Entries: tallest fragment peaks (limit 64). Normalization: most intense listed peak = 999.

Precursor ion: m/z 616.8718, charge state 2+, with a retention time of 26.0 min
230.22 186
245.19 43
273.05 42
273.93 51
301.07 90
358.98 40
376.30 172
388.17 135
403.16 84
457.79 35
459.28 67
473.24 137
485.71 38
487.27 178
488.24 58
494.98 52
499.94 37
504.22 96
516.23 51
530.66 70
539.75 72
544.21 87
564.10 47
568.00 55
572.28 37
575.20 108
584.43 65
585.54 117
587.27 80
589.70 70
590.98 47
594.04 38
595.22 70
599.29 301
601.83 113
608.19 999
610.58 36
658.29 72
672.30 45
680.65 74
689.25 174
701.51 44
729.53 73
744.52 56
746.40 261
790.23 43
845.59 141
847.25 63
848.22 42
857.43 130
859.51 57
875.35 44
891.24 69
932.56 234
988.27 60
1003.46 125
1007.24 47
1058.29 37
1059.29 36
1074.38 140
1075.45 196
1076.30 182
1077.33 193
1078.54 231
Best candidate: [TMT6plex]-ASVGNAQK[TMT6plex]
Certainty: 99%
Alternative assignments: n/a
Formula: C47[13C]8H95N13[15N]2O16
Calculated mass: 1231.7290 Da
Precursor mass error: +0.0 ppm
Share of listed intensity explained: 45%
Bonds covered: 7 of 7
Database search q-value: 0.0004
Source protein: PDZ and LIM domain protein 1 (Pdlim1, O70400)
Neutral mass: 1231.729 Da
Termini: one end was not made by the enzyme
Order not shown by the fragments: none
Interpreted peaks: 273.05 is a1; 301.07 is b1; 376.30 is y1; 388.17 is b2; 459.28 is a3; 487.27 is b3; 488.24 is b3 isotope; 504.22 is y2; 544.21 is b4; 575.20 is y3; 608.19 is parent-H2O^2; 658.29 is b5; 672.30 is y4-NH3; 689.25 is y4; 746.40 is y5; 845.59 is y6; 857.43 is b7; 932.56 is y7

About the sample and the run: Taxonomy: Mus musculus. The sample: material: jejunal tissue. The proteins had been digested by trypsin. Peptides were fragmented with CID and the spectra were recorded on Orbitrap Fusion Lumos. Fragment m/z values are accurate only to about 0.5.